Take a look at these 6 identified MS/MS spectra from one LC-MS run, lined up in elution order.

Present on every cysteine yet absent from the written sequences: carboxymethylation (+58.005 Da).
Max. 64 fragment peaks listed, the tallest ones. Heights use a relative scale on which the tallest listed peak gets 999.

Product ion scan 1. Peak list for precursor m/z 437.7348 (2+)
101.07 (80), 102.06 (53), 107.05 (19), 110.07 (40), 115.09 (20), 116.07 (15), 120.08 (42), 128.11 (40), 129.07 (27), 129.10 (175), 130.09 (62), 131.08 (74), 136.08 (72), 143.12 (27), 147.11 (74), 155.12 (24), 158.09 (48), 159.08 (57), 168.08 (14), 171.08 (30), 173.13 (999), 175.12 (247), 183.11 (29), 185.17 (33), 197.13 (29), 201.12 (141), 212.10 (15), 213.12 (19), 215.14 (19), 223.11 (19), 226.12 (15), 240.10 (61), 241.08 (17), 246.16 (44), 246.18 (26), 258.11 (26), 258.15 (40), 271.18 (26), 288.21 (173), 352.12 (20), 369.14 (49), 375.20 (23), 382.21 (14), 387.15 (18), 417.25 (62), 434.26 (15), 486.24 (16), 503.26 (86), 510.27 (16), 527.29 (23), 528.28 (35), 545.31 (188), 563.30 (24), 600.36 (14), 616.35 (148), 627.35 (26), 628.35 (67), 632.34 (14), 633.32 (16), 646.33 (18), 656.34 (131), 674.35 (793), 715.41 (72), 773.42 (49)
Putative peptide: TVEQEIR
Estimated probability: 0.90
Runners-up: TVEQELR (0.05)
These differ only by I and L, which have the same mass.
Monoisotopic mass: 873.4556 Da | Residues the ladder does not order: none
Ions assigned for the leading candidate:
101.07 imm(Q)
102.06 imm(E)
158.09 y_1-NH3
173.13 a_2
175.12 y_1
183.11 b_2-H2O
201.12 b_2
240.10 int EQ-H2O
258.11 int EQ
271.18 y_2-NH3
288.21 y_2
369.14 int EQE-H2O
387.15 int EQE
417.25 y_3
527.29 y_4-H2O
528.28 y_4-NH3
545.31 y_4
656.34 y_5-H2O
674.35 y_5
773.42 y_6

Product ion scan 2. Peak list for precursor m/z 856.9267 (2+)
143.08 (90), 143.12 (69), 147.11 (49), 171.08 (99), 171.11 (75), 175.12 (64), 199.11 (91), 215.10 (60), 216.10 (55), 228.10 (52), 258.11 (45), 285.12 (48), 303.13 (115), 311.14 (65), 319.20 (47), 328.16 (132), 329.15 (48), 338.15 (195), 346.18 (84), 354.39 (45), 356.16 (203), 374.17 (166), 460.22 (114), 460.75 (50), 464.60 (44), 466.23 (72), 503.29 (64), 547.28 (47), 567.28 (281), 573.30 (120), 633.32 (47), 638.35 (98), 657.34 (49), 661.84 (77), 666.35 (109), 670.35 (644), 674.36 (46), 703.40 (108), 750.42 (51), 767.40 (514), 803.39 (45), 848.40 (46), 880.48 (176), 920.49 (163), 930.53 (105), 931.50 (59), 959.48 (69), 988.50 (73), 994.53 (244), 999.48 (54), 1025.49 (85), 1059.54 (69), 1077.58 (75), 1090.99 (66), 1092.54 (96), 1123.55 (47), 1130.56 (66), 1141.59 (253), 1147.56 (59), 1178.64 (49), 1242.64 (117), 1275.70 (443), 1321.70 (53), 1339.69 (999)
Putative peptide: STGGAPTFNITVTM[Oxidation]TAK
Estimated probability: 0.99
Monoisotopic mass: 1711.8451 Da | Residues the ladder does not order: S1-G4, T15-A16
Ions assigned:
147.11 y_1
171.08 b_2-H2O
171.11 int PT-CO
199.11 int PT
216.10 int TGG
228.10 b_3-H2O
285.12 b_4-H2O
303.13 b_4
319.20 y_3
346.18 a_5
356.16 b_5-H2O
374.17 b_5
460.22 int PTFN
466.23 y_4
567.28 y_5
573.30 int PTFNI
638.35 y_12-CH4SO++
661.84 y_12-NH3++
666.35 y_6
670.35 y_12++
674.36 int PTFNIT
703.40 y_7-CH4SO
767.40 y_7
880.48 y_8
930.53 y_9-CH4SO
994.53 y_9
1141.59 y_10
1242.64 y_11
1275.70 y_12-CH4SO
1321.70 y_12-H2O
1339.69 y_12

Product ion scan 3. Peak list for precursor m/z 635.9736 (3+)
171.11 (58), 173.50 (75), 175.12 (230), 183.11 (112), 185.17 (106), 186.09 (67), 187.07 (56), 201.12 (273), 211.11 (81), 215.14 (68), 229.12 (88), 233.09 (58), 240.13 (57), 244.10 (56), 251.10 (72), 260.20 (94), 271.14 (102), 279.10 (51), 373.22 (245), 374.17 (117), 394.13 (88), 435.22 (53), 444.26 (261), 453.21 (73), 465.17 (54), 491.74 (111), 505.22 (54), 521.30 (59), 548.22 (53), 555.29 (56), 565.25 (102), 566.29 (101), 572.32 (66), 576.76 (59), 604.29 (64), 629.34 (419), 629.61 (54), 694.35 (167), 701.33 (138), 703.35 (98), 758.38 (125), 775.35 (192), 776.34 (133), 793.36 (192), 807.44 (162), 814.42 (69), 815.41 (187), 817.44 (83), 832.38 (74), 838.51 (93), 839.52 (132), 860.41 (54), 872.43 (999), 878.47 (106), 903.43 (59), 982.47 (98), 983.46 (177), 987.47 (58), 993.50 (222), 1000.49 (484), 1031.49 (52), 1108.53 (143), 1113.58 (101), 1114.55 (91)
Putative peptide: EVYMGNVLQGGEGQAPTR
Estimated probability: 0.99
Monoisotopic mass: 1904.9051 Da | Protein: Acetyl-CoA acetyltransferase, mitochondrial (ACAT1, A0A4X1UYA3) | Residues the ladder does not order: E1-V2, Y3-V7, P16-T17
Ions assigned:
175.12 y_1
186.09 int QG
187.07 int GE
201.12 a_2
211.11 b_2-H2O
229.12 b_2
244.10 int GGE
271.14 int GNV
373.22 y_3
374.17 b_3-H2O
444.26 y_4
491.74 y_10-H2O++
505.22 b_4-H2O
555.29 y_5-NH3
572.32 y_5
629.34 y_6
758.38 y_7
775.35 b_7-H2O
776.34 b_7-NH3
793.36 b_7
815.41 y_8
872.43 y_9
982.47 y_10-H2O
983.46 y_10-NH3
1000.49 y_10
1113.58 y_11

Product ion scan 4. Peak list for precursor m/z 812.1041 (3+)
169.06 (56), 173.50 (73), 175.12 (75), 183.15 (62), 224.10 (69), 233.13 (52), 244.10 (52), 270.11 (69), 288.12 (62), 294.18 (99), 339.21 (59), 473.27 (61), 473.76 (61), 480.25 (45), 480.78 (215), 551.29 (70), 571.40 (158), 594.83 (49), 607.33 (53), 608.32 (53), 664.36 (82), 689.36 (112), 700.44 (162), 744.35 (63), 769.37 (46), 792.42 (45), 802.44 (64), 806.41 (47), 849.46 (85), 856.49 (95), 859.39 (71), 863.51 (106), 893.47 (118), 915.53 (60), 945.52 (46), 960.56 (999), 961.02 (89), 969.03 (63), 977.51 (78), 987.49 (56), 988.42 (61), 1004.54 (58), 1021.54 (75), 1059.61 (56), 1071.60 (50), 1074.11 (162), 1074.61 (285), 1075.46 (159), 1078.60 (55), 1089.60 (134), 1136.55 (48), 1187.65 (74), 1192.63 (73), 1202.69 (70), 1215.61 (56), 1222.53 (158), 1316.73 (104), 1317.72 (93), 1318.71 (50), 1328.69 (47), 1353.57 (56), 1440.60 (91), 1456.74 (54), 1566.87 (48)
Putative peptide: EGTPLQLEHLNLEPYEGLLLR
Estimated probability: 0.99
Monoisotopic mass: 2433.2904 Da | Residues the ladder does not order: E1-T3, P4-L5, Q6-E8, H9-L10, G17-L20
Ions assigned:
169.06 b_2-H2O
175.12 y_1
270.11 b_3-H2O
288.12 b_3
339.21 int PLQ
480.25 b_5-H2O
480.78 y_8++
551.29 b_10-NH3++
571.40 y_5
608.32 b_6-H2O
664.36 b_12-H2O++
700.44 y_6
863.51 y_7
960.56 y_8
969.03 y_16++
987.49 b_9-H2O
1071.60 y_9-H2O
1074.11 y_18++
1074.61 y_18++ 13C
1089.60 y_9
1202.69 y_10
1215.61 b_11-NH3
1316.73 y_11
1328.69 b_12-NH3
1566.87 y_13
Likely also present: STMINYLLGLENTR, charge 2, m/z 812.92; its peaks: y_6 689.36, y_7 802.44, y_8 915.53, y_9 1078.60

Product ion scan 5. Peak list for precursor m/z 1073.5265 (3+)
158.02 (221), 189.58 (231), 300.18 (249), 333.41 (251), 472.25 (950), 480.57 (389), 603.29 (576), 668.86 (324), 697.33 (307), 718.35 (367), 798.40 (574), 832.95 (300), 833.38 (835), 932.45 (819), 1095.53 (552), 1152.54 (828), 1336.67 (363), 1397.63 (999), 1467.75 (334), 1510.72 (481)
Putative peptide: LAASEAATAITHQAMQILGGMGYVTEMPAER
Estimated probability: 0.90
Monoisotopic mass: 3217.5570 Da | Residues the ladder does not order: L1-A14, G19-M21, T25-E26, P28-R31
Ions assigned:
472.25 y_4
603.29 y_5
668.86 b_14++
798.40 b_16++
833.38 y_7
932.45 y_8
1095.53 y_9
1152.54 y_10
1336.67 b_14
1397.63 y_13
1467.75 b_15
1510.72 y_14

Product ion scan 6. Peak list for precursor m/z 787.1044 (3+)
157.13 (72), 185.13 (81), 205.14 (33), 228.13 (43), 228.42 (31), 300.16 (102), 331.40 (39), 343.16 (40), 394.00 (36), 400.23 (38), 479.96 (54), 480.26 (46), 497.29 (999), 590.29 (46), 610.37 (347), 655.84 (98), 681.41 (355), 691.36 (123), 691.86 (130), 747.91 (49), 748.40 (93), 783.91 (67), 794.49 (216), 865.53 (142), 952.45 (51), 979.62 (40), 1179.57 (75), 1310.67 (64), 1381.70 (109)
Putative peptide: ALDLGTFTGYSALALALALPPAGR
Estimated probability: 0.90
Monoisotopic mass: 2358.2947 Da | Protein: Catechol O-methyltransferase domain-containing protein 1 (COMTD1, A0A287A5M5) | Residues the ladder does not order: A1-L2, L4-L13, P21-R24
Ions assigned:
157.13 a_2
185.13 b_2
300.16 b_3
400.23 y_4
480.26 y_5-NH3
497.29 y_5
610.37 y_6
681.41 y_7
794.49 y_8
865.53 y_9
1179.57 b_12-H2O
1310.67 b_13
1381.70 b_14

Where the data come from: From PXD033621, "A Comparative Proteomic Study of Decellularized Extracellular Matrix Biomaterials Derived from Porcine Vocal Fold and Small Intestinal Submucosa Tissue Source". The analysed material came from Sus scrofa. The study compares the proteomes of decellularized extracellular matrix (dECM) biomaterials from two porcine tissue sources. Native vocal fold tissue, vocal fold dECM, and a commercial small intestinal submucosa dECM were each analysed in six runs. The sample: material: vocal fold; treatment: decellularized. Digested with trypsin. Recorded on Orbitrap Fusion.